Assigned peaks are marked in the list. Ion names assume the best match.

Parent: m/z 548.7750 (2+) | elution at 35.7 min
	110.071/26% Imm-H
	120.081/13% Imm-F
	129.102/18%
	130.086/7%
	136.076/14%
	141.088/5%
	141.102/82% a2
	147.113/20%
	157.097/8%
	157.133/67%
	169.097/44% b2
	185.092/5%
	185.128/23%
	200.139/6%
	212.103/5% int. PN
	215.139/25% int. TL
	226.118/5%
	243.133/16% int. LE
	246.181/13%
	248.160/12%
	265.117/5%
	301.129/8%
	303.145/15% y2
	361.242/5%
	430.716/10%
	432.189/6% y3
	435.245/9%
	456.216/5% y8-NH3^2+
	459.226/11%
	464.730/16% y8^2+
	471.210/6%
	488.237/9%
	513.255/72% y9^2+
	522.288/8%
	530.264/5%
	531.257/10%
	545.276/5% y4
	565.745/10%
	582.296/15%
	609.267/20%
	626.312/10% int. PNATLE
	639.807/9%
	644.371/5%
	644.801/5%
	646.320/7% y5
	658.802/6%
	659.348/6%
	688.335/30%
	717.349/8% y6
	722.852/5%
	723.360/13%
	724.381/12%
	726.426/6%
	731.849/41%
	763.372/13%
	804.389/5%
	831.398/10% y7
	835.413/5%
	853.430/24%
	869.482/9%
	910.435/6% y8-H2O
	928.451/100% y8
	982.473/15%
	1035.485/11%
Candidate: APPNATLEHF (prob. 99%)
Elemental formula: C50H73N13O15
Theoretical neutral mass: 1095.5349 Da
Mass error: +0.5 ppm
Explained intensity: 46%
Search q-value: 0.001
Source protein: Ceramide synthase 2 (Cers2, Q3T1K1)
Protein's organism: Rattus norvegicus
Neutral mass: 1095.535 Da
Termini: one end was not made by the enzyme

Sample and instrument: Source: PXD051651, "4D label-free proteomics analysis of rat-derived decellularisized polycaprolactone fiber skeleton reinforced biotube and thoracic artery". The sample analysed here came from Rattus norvegicus. Conditions of this sample: material: decellularized polycaprolactone fiber reinforced biotube. Protease: trypsin. The spectra come from Orbitrap Fusion, and fragmentation was by HCD.